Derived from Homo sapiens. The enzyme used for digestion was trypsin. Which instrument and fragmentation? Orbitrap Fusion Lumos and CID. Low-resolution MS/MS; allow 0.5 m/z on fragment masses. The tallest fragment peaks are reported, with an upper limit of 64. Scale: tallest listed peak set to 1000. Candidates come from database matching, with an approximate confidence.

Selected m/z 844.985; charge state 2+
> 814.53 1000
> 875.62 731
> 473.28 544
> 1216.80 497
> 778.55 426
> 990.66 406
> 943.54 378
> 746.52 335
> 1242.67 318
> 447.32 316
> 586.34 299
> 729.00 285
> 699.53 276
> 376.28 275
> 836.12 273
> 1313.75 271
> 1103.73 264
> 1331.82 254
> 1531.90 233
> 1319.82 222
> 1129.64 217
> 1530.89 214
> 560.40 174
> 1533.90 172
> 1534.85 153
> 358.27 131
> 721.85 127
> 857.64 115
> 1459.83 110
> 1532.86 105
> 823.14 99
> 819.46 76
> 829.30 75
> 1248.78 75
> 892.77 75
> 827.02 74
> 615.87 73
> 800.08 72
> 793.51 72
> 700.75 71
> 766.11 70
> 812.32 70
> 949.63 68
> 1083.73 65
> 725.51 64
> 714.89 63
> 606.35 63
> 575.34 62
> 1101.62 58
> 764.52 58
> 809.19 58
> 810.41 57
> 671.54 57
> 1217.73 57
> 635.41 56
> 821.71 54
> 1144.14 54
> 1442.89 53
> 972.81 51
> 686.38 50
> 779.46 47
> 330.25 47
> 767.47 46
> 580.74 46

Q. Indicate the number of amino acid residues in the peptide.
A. 10 residues long.

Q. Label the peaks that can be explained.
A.
y(1): 376.28
y(2): 447.32
y(3): 560.40
y(4): 746.52
y(5): 875.62
y(6): 990.66
y(7): 1103.73
y(8): 1216.80
y(9): 1331.82
b(1): 358.27
b(2): 473.28
b(3): 586.34
b(4): 699.53
b(5): 814.53
b(6): 943.54
b(7): 1129.64
b(8): 1242.67
b(9): 1313.75
y(5)-H2O: 857.64
a(1): 330.25
a(4): 671.54
a(7): 1101.62
parent-H2O++: 836.12
y(8) M+1: 1217.73

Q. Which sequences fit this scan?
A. (+229.16)-QDLIDEWIAK(+229.16)
Reliability: very strong, 99%
Close rivals: -